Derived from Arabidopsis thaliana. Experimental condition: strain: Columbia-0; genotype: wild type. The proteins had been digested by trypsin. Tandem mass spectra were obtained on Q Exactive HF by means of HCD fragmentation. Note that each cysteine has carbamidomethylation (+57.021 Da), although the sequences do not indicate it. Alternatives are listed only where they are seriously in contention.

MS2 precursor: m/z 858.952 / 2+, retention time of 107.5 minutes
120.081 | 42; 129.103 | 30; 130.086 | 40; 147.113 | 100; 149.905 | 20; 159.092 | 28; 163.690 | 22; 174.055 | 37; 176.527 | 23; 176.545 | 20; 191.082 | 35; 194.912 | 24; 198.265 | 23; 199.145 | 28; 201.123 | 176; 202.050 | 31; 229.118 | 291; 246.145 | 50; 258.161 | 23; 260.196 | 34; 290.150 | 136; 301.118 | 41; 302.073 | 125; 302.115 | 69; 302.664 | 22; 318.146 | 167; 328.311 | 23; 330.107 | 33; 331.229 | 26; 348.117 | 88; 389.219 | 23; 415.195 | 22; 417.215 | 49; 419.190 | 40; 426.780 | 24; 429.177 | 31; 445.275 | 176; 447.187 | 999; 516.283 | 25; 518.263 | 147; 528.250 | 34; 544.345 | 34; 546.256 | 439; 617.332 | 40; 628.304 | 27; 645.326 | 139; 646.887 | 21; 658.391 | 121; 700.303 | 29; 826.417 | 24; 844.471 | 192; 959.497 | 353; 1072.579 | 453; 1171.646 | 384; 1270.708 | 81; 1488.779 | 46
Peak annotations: 147.113 = y1+ | 260.196 = y2+ | 331.229 = y3+ | 445.275 = y4+ | 544.345 = y5+ | 658.391 = y6+ | 844.471 = y7+ | 959.497 = y8+ | 1072.579 = y9+ | 1171.646 = y10+ | 1270.708 = y11+ | 1488.779 = y12+ | 229.118 = b2+ | 447.187 = b3+ | 546.256 = b4+ | 645.326 = b5+ | 129.103 = y1-H2O+ | 130.086 = y1-NH3+ | 429.177 = b3-H2O+ | 528.250 = b4-H2O+ | 201.123 = a2+ | 419.190 = a3+ | 518.263 = a4+ | 617.332 = a5+ | 199.145 = int VV | 290.150 = int W[Dioxidation]V-CO | 302.115 = int DW | 318.146 = int W[Dioxidation]V | 330.107 = int EW[Dioxidation]-H2O | 348.117 = int EW[Dioxidation] | 415.195 = int LDW | 417.215 = int W[Dioxidation]VV | 159.092 = Imm-W
Proposed peptide: VEW[Dioxidation]VVLDWNVNAIK
Posterior probability: 90%
Theoretical neutral mass: 1715.8883 Da
Explained intensity: 87%
Backbone bonds with an ion: 12 of 13
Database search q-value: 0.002
Precursor neutral mass: 1715.889 Da